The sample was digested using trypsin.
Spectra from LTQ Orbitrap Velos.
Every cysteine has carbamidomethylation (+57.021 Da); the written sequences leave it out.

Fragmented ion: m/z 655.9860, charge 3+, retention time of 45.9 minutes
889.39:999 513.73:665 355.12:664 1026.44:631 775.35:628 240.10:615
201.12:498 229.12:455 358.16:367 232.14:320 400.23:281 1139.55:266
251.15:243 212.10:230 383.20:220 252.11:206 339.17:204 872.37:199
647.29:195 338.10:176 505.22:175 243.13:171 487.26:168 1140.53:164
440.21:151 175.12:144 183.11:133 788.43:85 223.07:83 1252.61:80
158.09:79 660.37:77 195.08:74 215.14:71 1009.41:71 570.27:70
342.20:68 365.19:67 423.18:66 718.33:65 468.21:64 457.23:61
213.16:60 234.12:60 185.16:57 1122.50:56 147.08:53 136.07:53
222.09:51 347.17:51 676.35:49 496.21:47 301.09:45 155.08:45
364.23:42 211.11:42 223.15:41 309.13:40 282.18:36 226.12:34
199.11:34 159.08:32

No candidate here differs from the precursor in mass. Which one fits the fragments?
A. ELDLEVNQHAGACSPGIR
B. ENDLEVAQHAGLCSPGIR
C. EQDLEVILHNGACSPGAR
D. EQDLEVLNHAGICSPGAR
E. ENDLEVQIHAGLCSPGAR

Candidate C.

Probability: 99%
Fragment matches: int PG at 155.08; y(1)-NH3 at 158.09; y(1) at 175.12; int VI-CO at 185.16; int DL-CO at 201.12; int VI at 213.16; int LE-CO at 215.14; int LH-CO at 223.15; int PGA at 226.12; int DL at 229.12; b(2)-H2O at 240.10; int LE at 243.13; int LH at 251.15; int HN at 252.11; int LEV at 342.20; b(3)-H2O at 355.12; int DLE at 358.16; int ILH at 364.23; int LHN at 365.19; y(4)-NH3 at 383.20; y(4) at 400.23; int DLEV at 457.23; b(4)-H2O at 468.21; y(5) at 487.26; y(10)-NH3²⁺ at 505.22; y(10)²⁺ at 513.73; y(11)²⁺ at 570.27; y(6) at 647.29; y(13)²⁺ at 676.35; y(7) at 718.33; y(8) at 775.35; y(9)-NH3 at 872.37; y(9) at 889.39; y(10)-NH3 at 1009.41; y(10) at 1026.44; y(11)-NH3 at 1122.50; y(11) at 1139.55; y(12) at 1252.61